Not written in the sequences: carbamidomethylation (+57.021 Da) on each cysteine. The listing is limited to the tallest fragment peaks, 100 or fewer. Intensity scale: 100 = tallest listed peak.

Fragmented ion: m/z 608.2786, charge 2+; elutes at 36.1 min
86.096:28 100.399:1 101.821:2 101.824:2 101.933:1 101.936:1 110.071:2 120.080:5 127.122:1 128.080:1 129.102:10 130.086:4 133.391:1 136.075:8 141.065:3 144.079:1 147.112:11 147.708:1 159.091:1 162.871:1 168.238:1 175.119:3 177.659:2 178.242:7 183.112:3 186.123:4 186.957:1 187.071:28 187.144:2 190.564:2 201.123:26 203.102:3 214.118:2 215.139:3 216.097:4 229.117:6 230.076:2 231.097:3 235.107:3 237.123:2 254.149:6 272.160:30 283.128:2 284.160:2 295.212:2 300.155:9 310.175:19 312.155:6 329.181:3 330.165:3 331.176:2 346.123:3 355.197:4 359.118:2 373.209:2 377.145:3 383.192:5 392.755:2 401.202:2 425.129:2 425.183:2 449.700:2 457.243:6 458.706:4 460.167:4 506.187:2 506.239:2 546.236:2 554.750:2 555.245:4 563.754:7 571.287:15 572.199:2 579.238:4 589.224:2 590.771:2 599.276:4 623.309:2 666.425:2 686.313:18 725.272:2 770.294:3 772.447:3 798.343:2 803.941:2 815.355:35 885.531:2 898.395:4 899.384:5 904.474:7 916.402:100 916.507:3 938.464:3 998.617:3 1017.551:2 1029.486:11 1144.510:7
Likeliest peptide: AN[Deamidated]LTEDNFYK
Confidence: high, 99%
Mods: deamidation on N2
Calculated mass: 1214.5455 Da
Error: -2.4 ppm
Intensity explained: 77%
Bond coverage: 9 of 9
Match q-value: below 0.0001
Measured neutral mass: 1214.543 Da
What each peak is:
- 86.096: Imm-L/I
- 120.080: Imm-F
- 129.102: y1-H2O
- 130.086: y1-NH3
- 136.075: Imm-Y
- 147.112: y1
- 187.071: b2
- 187.144: LT-CO internal
- 201.123: N[Deamidated]L-CO internal
- 203.102: TE-CO internal
- 215.139: LT internal
- 229.117: N[Deamidated]L internal
- 230.076: DN internal
- 231.097: TE internal
- 272.160: a3
- 283.128: b3-NH3
- 300.155: b3
- 310.175: y2
- 312.155: N[Deamidated]LT-H2O internal
- 330.165: N[Deamidated]LT internal
- 346.123: TED internal
- 359.118: EDN internal
- 373.209: a4
- 377.145: DNF internal
- 383.192: b4-H2O
- 401.202: b4
- 425.183: NFY internal
- 449.700: y7-H2O++
- 457.243: y3
- 458.706: y7++
- 460.167: TEDN internal
- 506.187: EDNF internal
- 506.239: y8-H2O++
- 563.754: y9-H2O++
- 571.287: y4
- 599.276: p-H2O++
- 686.313: y5
- 815.355: y6
- 898.395: y7-H2O
- 899.384: y7-NH3
- 916.402: y7
- 1029.486: y8
- 1144.510: y9

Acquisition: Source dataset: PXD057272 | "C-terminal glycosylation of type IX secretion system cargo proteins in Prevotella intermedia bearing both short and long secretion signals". The sample was obtained from Prevotella intermedia ATCC 25611 = DSM 20706. Conditions of this sample: strain: ATCC 25611; medium: brain-heart infusion and tryptic soy broth with hemin, vitamin K and cysteine; time: 24 h growth. The proteins underwent trypsin digestion. Mass spectrometer: Orbitrap Fusion Lumos. Fragmentation method: HCD.